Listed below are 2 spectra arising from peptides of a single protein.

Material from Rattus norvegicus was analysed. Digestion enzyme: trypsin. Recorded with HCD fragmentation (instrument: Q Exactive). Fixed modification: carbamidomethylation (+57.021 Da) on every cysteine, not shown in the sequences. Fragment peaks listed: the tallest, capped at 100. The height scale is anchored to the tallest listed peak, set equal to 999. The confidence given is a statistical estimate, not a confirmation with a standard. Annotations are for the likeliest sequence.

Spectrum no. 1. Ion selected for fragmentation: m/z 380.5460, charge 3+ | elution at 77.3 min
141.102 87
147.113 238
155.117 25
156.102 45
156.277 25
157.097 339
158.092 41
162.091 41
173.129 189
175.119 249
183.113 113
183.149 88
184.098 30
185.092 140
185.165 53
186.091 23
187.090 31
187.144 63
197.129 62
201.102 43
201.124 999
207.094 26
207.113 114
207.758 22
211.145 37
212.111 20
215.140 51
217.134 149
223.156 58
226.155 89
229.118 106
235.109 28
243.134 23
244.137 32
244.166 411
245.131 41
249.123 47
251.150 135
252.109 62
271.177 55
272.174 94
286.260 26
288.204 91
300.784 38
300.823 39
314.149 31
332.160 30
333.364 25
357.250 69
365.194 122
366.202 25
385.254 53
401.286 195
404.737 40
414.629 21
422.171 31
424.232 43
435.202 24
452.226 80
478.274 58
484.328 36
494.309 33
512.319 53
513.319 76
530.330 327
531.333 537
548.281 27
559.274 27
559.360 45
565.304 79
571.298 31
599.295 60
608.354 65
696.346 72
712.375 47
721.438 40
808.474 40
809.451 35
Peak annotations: 244.166 y2; 157.097 a2; 147.113 y1; 185.092 b2; 365.194 internal LNH; 226.155 y2-18; 452.226 internal SLNH; 696.346 internal PFSLNH; 357.250 y3; 608.354 y5; 478.274 y8(2+); 808.474 y7; 404.737 y7(2+); 721.438 y6; 494.309 y4; 314.149 b3-18; 332.160 b3
Suggested sequence: SPFSLNHIPK, secure

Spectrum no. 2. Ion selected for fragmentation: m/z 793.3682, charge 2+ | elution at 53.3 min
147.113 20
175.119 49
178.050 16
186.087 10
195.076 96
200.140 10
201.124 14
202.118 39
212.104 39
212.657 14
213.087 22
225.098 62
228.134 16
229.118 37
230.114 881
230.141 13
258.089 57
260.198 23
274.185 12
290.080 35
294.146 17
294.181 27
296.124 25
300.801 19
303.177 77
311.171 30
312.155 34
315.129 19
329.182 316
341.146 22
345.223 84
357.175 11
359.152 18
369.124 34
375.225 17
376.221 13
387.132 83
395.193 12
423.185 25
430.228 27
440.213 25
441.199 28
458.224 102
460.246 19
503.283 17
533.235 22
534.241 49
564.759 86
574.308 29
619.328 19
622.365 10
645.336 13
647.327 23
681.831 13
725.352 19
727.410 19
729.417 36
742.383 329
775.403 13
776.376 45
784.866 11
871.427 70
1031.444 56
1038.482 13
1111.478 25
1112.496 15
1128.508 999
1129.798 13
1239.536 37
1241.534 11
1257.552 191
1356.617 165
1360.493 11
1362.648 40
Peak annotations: 1128.508 y10; 230.114 b2; 742.383 y7; 329.182 b3; 1257.552 y11; 1356.617 y12; 458.224 b4; 564.759 y10(2+); 345.223 y3; 387.132 internal EPC; 871.427 y8; 258.089 internal PC; 175.119 y1; 202.118 a2; 212.104 b2-18; 229.118 internal VE; 1239.536 y11-18; 290.080 internal CE; 369.124 internal EPC-18; 312.155 b3-17; 311.171 b3-18; 441.199 b4-17; 430.228 a4; 440.213 b4-18; 1111.478 y10-17; 213.087 b2-17; 725.352 y7-17; 460.246 y4; 228.134 internal QV; 201.124 internal VE-28; 645.336 y6; 274.185 y2; 357.175 internal QVE; 200.140 internal QV-28; 186.087 internal AN
Suggested sequence: TQVEPCEPANDAVR, secure

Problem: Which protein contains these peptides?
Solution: Glycogen [starch] synthase, liver (Gys2, P17625).

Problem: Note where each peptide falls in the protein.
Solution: TQVEPCEPANDAVR (76-89), SPFSLNHIPK (684-693).

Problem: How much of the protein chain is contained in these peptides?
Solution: Residue count: 24 covered of 704 total (3%).